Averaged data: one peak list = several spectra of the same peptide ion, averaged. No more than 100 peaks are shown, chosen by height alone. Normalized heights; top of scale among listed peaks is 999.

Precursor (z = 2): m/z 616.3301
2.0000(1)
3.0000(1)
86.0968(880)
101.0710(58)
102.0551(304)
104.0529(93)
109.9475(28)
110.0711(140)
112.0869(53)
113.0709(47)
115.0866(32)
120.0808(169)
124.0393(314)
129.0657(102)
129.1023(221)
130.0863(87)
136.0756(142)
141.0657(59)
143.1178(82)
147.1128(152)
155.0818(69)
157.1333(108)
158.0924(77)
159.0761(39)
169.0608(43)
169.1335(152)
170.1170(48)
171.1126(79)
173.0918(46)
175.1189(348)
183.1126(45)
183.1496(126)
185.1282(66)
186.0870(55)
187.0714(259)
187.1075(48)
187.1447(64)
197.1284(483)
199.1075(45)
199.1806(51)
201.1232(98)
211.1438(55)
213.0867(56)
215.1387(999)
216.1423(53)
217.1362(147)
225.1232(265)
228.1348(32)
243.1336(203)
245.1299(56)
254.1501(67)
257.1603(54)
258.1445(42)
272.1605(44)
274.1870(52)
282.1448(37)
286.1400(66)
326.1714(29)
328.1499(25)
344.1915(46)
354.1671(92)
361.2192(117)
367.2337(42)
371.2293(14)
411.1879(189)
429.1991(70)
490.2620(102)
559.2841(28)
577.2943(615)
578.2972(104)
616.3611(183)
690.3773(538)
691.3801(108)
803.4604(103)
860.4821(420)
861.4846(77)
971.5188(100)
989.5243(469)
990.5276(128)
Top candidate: EIEGLISESVR
Reliability: secure, 99%
Modified residues: none; Formula: C52H90N14O20; Calculated monoisotopic mass: 1230.6456 Da; Explained intensity: 65%; Organism: Escherichia coli
Fragment matches: 86.0968 (L/I immonium) | 102.0551 (a1+) | 112.0869 (R-NH3 immonium) | 143.1178 (internal-GL-CO) | 158.0924 (y1-NH3+) | 159.0761 (internal-EG-CO) | 169.0608 (internal-EG-H2O) | 171.1126 (internal-GL) | 175.1189 (y1+) | 183.1126 (internal-IS-H2O) | 187.0714 (internal-EG) | 187.1075 (internal-SV) | 201.1232 (internal-IS) | 215.1387 (a2+) | 216.1423 (a2+ M+1) | 225.1232 (b2-H2O+) | 243.1336 (b2+) | 257.1603 (y2-NH3+) | 274.1870 (y2+) | 354.1671 (b3-H2O+) | 361.2192 (y3+) | 371.2293 (internal-GLIS) | 411.1879 (b4-H2O+) | 429.1991 (b4+) | 490.2620 (y4+) | 559.2841 (y5-H2O+) | 577.2943 (y5+) | 578.2972 (y5+ M+1) | 690.3773 (y6+) | 691.3801 (y6+ M+1) | 803.4604 (y7+) | 860.4821 (y8+) | 861.4846 (y8+ M+1) | 971.5188 (y9-H2O+) | 989.5243 (y9+) | 990.5276 (y9+ M+1)

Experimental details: Species: Escherichia coli. Fragmentation used: HCD.